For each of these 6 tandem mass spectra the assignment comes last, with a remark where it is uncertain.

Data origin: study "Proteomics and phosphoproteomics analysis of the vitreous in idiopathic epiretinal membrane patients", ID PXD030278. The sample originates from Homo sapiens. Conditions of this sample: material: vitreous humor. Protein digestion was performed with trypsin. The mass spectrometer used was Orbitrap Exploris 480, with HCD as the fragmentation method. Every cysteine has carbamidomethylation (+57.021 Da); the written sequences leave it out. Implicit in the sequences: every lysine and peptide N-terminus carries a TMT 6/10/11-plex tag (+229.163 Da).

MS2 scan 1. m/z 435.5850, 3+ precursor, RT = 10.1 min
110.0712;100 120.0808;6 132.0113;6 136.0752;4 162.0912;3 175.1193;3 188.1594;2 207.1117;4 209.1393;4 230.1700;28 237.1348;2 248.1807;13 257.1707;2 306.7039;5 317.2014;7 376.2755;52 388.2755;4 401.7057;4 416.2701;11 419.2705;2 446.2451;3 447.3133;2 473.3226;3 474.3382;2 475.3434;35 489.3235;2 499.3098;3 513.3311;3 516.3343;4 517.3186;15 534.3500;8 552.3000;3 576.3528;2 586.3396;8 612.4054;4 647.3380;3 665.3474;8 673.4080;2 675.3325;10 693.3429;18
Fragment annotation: -
Possible identities: no peptide assigned

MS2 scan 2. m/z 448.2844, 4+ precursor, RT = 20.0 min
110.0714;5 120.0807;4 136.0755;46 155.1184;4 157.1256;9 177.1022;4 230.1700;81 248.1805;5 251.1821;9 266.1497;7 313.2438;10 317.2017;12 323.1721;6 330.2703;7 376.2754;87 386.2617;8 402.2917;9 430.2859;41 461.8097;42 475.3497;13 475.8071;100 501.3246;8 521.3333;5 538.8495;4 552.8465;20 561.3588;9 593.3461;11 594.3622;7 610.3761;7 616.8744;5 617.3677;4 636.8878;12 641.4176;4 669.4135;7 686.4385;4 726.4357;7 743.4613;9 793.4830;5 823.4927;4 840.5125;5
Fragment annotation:
| m/z | ion |
|---|---|
| 376.2754 | y_1 |
| 686.4385 | y_4 |
| 743.4613 | y_5 |
| 840.5125 | y_6 |
| 317.2017 | b_1 |
| 430.2859 | b_2 |
| 593.3461 | b_3 |
| 475.8071 | b_4++ |
| 552.8465 | b_6++ |
| 616.8744 | b_7++ |
| 669.4135 | y_4-NH3 |
| 726.4357 | y_5-NH3 |
| 823.4927 | y_6-NH3 |
| 402.2917 | a_2 |
| 136.0755 | imm(Y) |
| 230.1700 | tag ion |
Possible identities:
1. SIYKPGQT(-18.01)VK - 0.90
Share of listed intensity explained: 69% | Source protein: Alpha-2-macroglobulin (A2M, P01023)

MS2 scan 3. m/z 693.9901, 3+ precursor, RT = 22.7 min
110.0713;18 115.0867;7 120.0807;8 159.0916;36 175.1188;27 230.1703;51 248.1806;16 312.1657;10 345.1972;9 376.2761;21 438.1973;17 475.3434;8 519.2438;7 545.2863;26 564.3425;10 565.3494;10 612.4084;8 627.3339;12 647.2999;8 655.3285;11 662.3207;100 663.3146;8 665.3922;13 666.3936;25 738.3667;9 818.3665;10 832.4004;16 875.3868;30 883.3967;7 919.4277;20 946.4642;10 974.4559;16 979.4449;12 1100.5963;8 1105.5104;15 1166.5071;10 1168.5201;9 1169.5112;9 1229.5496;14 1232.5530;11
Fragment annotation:
| m/z | ion |
|---|---|
| 175.1188 | y_1 |
| 545.2863 | y_4 |
| 832.4004 | y_7 |
| 919.4277 | y_8 |
| 1105.5104 | y_9 |
| 519.2438 | b_2 |
| 647.2999 | b_3 |
| 818.3665 | b_5 |
| 875.3868 | b_6 |
| 974.4559 | b_7 |
| 1229.5496 | b_9-H2O |
| 946.4642 | a_7 |
| 159.0916 | imm(W) |
| 230.1703 | tag ion |
Possible identities:
1. ECQGNGVWSGTEPICR as its M+1 isotope - 0.99
Share of listed intensity explained: 43% | Source protein: Complement C2 (C2, P06681)

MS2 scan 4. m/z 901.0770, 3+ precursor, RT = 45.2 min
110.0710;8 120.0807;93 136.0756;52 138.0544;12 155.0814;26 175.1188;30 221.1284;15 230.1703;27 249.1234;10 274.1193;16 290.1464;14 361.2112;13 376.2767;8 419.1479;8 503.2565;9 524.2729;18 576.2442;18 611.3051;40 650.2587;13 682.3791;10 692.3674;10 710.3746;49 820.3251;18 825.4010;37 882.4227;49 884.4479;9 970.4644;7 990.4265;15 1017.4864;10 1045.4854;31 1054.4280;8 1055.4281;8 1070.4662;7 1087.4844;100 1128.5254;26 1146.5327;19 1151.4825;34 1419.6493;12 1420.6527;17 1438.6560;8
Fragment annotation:
| m/z | ion |
|---|---|
| 175.1188 | y_1 |
| 290.1464 | y_2 |
| 650.2587 | y_5 |
| 1054.4280 | y_9 |
| 1151.4825 | y_10 |
| 576.2442 | y_10++ |
| 361.2112 | b_1 |
| 524.2729 | b_2 |
| 611.3051 | b_3 |
| 710.3746 | b_4 |
| 825.4010 | b_5 |
| 882.4227 | b_6 |
| 1045.4854 | b_7 |
| 1146.5327 | b_8 |
| 820.3251 | y_7-CH4SO |
| 990.4265 | y_9-CH4SO |
| 1087.4844 | y_10-CH4SO |
| 692.3674 | b_4-H2O |
| 1128.5254 | b_8-H2O |
| 1419.6493 | b_11-H2O |
| 682.3791 | a_4 |
| 1017.4864 | a_7 |
| 155.0814 | internal PG |
| 221.1284 | internal TF-CO |
| 249.1234 | internal TF |
| 120.0807 | imm(F) |
| 136.0756 | imm(Y) |
| 230.1703 | tag ion |
| 1055.4281 | y_9 isotope |
| 1420.6527 | b_11-H2O isotope |
Possible identities:
1. MYSVN(+0.98)GYTFGSLPGLSM(+15.99)CAEDR - 0.80
2. MYSVN(+0.98)GYTFGSLP(+15.99)GLSMCAEDR - 0.15
Source protein: Ceruloplasmin (CP, P00450)

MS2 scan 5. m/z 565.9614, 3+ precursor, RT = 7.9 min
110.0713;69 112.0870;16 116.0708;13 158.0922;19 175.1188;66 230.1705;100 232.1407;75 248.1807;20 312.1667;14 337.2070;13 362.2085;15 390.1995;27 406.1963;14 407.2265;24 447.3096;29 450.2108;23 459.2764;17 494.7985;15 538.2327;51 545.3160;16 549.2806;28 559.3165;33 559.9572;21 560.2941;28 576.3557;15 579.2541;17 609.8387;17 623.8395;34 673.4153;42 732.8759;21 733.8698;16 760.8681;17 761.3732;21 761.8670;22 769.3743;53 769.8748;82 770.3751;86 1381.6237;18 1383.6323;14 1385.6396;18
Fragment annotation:
| m/z | ion |
|---|---|
| 175.1188 | y_1 |
| 232.1407 | y_2 |
| 450.2108 | y_3 |
| 579.2541 | y_4 |
| 560.2941 | b_3 |
| 459.2764 | b_4++ |
| 494.7985 | b_5++ |
| 559.3165 | b_6++ |
| 623.8395 | b_7++ |
| 732.8759 | b_8++ |
| 761.3732 | b_9++ |
| 158.0922 | y_1-NH3 |
| 559.9572 | precursor-H2O+++ |
| 112.0870 | imm(R-NH3) |
| 230.1705 | tag ion |
Possible identities:
1. SNEKAEEW(+31.99)GR - 0.90
Share of listed intensity explained: 41% | Source protein: Serum amyloid A-4 protein (SAA4, P35542)

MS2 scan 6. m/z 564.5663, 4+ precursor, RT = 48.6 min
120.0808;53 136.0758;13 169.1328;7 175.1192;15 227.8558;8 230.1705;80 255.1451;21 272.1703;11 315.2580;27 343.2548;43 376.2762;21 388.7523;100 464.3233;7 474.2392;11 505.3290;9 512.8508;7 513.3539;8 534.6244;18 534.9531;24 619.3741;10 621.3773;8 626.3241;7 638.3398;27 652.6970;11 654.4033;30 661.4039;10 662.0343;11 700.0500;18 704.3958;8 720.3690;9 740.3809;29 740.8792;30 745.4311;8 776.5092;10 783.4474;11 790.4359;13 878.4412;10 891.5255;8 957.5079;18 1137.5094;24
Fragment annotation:
| m/z | ion |
|---|---|
| 175.1192 | y_1 |
| 272.1703 | y_2 |
| 776.5092 | y_4 |
| 388.7523 | y_4++ |
| 891.5255 | y_5 |
| 661.4039 | y_9++ |
| 534.6244 | y_11+++ |
| 638.3398 | y_14+++ |
| 343.2548 | b_1 |
| 654.4033 | b_4 |
| 783.4474 | b_5 |
| 255.1451 | y_2-NH3 |
| 315.2580 | a_1 |
| 120.0808 | imm(F) |
| 230.1705 | tag ion |
Possible identities:
1. IPVDEEAFVIDFKPR and a sodium ion in place of a proton (+21.982 Da), position not fixed by the fragments - 0.90
Source protein: Peptidyl-glycine alpha-amidating monooxygenase (PAM, P19021)